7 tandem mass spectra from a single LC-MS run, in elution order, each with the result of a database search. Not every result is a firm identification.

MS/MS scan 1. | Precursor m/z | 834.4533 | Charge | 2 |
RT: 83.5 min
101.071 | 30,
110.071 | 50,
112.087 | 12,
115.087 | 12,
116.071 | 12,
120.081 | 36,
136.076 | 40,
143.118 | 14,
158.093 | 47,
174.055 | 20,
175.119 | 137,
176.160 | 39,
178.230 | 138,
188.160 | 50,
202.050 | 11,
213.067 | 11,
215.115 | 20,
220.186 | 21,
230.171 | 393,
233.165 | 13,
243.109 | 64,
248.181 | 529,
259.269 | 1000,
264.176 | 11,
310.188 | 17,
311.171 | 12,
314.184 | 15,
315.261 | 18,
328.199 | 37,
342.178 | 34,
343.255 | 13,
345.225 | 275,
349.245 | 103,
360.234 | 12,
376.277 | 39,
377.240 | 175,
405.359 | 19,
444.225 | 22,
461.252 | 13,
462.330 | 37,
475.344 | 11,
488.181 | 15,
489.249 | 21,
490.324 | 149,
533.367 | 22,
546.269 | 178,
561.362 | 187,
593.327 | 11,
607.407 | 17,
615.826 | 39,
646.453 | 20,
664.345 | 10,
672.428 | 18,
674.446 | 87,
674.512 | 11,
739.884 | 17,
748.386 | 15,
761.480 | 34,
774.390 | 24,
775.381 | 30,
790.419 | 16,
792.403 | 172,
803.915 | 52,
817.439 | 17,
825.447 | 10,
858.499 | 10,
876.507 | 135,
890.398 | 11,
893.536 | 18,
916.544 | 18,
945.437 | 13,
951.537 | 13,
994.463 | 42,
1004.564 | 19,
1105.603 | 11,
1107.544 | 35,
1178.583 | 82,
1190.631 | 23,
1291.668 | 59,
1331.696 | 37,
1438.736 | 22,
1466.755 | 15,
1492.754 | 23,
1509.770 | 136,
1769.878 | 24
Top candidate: [TMT6plex]-FLALSDQTW[Dioxidation]GLR [0.90]
Fragment ions: 175.119 (y1) | 345.225 (y3) | 664.345 (y5) | 792.403 (y6) | 994.463 (y8) | 1107.544 (y9) | 1178.583 (y10) | 1291.668 (y11) | 377.240 (b1) | 490.324 (b2) | 561.362 (b3) | 674.446 (b4) | 761.480 (b5) | 876.507 (b6) | 1004.564 (b7) | 1105.603 (b8) | 158.093 (y1-NH3) | 328.199 (y3-NH3) | 546.269 (y4-NH3) | 774.390 (y6-H2O) | 775.381 (y6-NH3) | 890.398 (y7-NH3) | 858.499 (b6-H2O) | 349.245 (a1) | 462.330 (a2) | 533.367 (a3) | 646.453 (a4) | 825.447 (parent-H2O^2+) | 101.071 (imm(Q)) | 112.087 (imm(R-NH3)) | 120.081 (imm(F)) | 230.171 (whole tag)

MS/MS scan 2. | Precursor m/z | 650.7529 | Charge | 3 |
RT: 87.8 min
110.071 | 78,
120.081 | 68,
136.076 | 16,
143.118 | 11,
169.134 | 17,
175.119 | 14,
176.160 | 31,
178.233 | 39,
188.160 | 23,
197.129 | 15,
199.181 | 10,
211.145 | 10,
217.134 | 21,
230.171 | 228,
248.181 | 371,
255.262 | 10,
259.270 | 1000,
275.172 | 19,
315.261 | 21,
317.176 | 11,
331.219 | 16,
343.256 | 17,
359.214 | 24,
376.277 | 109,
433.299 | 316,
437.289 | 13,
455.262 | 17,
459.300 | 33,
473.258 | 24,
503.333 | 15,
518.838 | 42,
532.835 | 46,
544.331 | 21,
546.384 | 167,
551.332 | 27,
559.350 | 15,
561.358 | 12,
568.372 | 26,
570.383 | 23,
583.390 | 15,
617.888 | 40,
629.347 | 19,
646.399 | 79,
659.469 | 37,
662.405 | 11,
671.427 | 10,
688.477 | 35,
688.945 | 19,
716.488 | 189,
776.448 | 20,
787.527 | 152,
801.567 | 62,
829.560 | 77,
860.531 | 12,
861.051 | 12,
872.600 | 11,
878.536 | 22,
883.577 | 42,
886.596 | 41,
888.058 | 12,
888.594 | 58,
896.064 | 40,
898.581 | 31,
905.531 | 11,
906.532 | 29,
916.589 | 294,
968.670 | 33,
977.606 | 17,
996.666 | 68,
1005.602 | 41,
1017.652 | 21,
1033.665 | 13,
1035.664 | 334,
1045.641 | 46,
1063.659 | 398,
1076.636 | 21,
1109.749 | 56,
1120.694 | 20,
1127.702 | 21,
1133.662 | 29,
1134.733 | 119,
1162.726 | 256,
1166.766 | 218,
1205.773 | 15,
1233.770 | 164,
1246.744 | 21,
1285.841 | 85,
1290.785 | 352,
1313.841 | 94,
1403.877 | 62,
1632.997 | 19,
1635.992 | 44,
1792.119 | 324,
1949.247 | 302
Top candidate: [TMT6plex]-EK[TMT6plex]LSFVAGLIGK[TMT6plex] at M+1 [0.99]
Fragment ions: 376.277 (y1) | 433.299 (y2) | 546.384 (y3) | 659.469 (y4) | 716.488 (y5) | 787.527 (y6) | 886.596 (y7) | 1033.665 (y8) | 1120.694 (y9) | 359.214 (b1) | 829.560 (b3) | 916.589 (b4) | 1063.659 (b5) | 1162.726 (b6) | 1233.770 (b7) | 1290.785 (b8) | 1403.877 (b9) | 898.581 (b4-H2O) | 1045.641 (b5-H2O) | 331.219 (a1) | 688.477 (a2) | 801.567 (a3) | 888.594 (a4) | 1035.664 (a5) | 1134.733 (a6) | 1205.773 (a7) | 1949.247 (parent) | 120.081 (imm(F)) | 230.171 (whole tag)

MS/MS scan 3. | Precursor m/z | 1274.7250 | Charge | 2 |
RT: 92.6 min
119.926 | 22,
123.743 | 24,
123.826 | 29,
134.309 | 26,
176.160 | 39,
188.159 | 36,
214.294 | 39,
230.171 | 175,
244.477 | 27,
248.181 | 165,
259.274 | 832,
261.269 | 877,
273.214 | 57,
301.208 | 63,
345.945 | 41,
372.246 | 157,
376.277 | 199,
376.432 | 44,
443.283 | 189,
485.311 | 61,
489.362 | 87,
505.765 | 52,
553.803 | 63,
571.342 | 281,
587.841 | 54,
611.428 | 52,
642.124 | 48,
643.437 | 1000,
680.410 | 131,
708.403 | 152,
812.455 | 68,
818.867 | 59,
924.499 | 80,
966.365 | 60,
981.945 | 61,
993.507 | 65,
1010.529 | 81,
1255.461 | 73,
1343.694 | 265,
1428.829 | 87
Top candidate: [TMT6plex]-AAAQHSQSLYGLFTSIPGLK[TMT6plex] at M+1 [0.99]
Fragment ions: 376.277 (y1) | 489.362 (y2) | 643.437 (y4) | 301.208 (b1) | 372.246 (b2) | 443.283 (b3) | 571.342 (b4) | 708.403 (b5) | 1010.529 (b8) | 1343.694 (b11) | 993.507 (b8-NH3) | 273.214 (a1) | 680.410 (a5) | 230.171 (whole tag)

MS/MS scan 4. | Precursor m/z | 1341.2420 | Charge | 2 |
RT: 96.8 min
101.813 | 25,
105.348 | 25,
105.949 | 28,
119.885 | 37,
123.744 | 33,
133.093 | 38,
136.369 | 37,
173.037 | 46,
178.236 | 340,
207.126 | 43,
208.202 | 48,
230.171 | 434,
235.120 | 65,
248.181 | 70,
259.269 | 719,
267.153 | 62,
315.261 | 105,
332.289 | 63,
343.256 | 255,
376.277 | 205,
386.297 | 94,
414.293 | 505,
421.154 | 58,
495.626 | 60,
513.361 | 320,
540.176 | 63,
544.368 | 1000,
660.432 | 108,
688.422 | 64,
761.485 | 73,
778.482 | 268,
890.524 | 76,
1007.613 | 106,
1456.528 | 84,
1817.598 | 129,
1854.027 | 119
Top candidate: [TMT6plex]-IAVFTESGTC[Carbamidomethyl]LAIYFPHPAK[TMT6plex] at M+1 [0.90]
Fragment ions: 376.277 (y1) | 544.368 (y3) | 778.482 (y5) | 343.256 (b1) | 414.293 (b2) | 513.361 (b3) | 660.432 (b4) | 761.485 (b5) | 890.524 (b6) | 315.261 (a1) | 386.297 (a2) | 207.126 (internal-PH-CO) | 235.120 (internal-PH) | 230.171 (whole tag)

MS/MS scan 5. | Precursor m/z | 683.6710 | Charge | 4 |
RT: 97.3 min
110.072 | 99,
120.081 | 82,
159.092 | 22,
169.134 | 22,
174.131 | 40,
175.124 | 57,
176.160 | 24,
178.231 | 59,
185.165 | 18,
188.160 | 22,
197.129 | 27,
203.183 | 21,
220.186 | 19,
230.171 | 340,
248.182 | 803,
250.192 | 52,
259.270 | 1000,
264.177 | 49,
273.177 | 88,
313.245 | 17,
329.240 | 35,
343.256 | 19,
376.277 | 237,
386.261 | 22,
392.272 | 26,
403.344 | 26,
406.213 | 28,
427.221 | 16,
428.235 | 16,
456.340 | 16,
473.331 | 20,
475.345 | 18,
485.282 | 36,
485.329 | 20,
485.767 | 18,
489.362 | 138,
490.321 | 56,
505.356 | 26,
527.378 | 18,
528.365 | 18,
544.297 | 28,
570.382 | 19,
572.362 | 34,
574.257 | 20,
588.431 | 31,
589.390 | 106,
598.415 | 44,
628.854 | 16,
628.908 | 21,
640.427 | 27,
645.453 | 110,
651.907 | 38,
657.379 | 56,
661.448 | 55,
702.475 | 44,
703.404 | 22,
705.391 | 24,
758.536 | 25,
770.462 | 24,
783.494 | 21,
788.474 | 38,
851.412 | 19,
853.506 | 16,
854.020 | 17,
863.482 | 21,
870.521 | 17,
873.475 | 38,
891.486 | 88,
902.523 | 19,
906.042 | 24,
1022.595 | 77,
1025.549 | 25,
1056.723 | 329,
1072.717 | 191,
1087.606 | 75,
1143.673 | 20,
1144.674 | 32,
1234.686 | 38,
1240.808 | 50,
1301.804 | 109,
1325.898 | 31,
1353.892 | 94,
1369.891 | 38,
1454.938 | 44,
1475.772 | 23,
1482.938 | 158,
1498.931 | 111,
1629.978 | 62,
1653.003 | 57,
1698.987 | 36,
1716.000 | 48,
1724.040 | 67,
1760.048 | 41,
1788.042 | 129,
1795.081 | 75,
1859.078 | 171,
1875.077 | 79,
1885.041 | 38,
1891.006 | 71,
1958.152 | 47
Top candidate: [TMT6plex]-VGVLTK[TMT6plex]P[Oxidation]SLEM[Oxidation]SAAVLGVLK[TMT6plex] [0.40]; other [0.60]
Fragment ions: 376.277 (y1) | 489.362 (y2) | 588.431 (y3) | 645.453 (y4) | 758.536 (y5) | 329.240 (b1) | 386.261 (b2) | 485.329 (b3) | 598.415 (b4) | 1056.723 (b6) | 628.908 (b8^2+) | 1369.891 (b9) | 1498.931 (b10) | 902.523 (b13^2+) | 1875.077 (b14) | 230.171 (whole tag)

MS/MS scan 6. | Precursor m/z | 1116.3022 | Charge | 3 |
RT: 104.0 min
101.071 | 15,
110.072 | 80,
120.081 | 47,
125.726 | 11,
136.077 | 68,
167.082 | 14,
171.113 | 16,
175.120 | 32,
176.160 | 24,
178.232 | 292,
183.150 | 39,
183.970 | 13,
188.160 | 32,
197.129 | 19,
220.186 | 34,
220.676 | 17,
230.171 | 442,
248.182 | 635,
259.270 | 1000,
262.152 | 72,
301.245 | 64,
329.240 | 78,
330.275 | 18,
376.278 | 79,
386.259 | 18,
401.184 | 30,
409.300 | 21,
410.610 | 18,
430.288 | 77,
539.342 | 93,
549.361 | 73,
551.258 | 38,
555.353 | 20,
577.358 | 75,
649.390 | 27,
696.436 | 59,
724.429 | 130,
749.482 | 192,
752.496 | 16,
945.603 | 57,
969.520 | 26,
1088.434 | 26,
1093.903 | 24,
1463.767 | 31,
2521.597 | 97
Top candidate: [TMT6plex]-VTFFPGYTYGQFIGAYK[TMT6plex]PVPIYK[TMT6plex] at M+3 [0.90]
Fragment ions: 376.278 (y1) | 539.342 (y2) | 749.482 (y4) | 945.603 (y6) | 329.240 (b1) | 430.288 (b2) | 577.358 (b3) | 724.429 (b4) | 301.245 (a1) | 549.361 (a3) | 696.436 (a4) | 649.390 (internal-GAYK[TMT6plex]) | 101.071 (imm(Q)) | 120.081 (imm(F)) | 136.077 (imm(Y)) | 230.171 (whole tag)

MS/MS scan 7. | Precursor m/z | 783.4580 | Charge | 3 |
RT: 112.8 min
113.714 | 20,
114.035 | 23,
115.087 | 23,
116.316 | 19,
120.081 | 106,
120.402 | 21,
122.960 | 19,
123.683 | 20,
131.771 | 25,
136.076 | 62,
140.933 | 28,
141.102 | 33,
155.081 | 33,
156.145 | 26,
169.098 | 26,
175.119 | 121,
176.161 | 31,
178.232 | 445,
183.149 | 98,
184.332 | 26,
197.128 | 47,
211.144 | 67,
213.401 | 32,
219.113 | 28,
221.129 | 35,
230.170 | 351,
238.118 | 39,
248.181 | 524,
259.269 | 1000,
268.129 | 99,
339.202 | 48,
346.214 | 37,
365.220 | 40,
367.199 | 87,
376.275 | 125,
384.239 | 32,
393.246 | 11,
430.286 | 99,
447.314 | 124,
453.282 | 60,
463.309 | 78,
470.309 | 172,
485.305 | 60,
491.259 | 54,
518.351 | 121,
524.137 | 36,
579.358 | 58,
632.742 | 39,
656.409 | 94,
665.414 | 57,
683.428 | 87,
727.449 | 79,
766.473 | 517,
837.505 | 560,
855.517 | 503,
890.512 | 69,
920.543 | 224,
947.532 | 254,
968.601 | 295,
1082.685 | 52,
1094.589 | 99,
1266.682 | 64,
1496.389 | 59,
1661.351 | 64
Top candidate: [TMT6plex]-VTPGVTALLATFGYASVPVVR at M+1 [0.99]
Fragment ions: 175.119 (y1) | 470.309 (y4) | 656.409 (y6) | 727.449 (y7) | 890.512 (y8) | 947.532 (y9) | 1094.589 (y10) | 1266.682 (y12) | 430.286 (b2) | 683.428 (b5) | 855.517 (b7) | 968.601 (b8) | 453.282 (y4-NH3) | 665.414 (b5-H2O) | 766.473 (b6-H2O) | 837.505 (b7-H2O) | 155.081 (internal-PG) | 197.128 (internal-VP) | 120.081 (imm(F)) | 136.076 (imm(Y)) | 230.170 (whole tag)

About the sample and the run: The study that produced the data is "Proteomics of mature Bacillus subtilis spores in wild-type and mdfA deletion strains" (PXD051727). Sample from Bacillus subtilis PY79. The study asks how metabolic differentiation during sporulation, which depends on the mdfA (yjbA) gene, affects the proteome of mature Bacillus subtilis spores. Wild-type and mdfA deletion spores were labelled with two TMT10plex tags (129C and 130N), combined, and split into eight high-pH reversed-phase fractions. Conditions of this sample: strain: PY79; material: mature spores; extract: high pH reversed-phase peptide fraction; fraction: 8. The enzyme used for digestion was trypsin. Run on Orbitrap Fusion.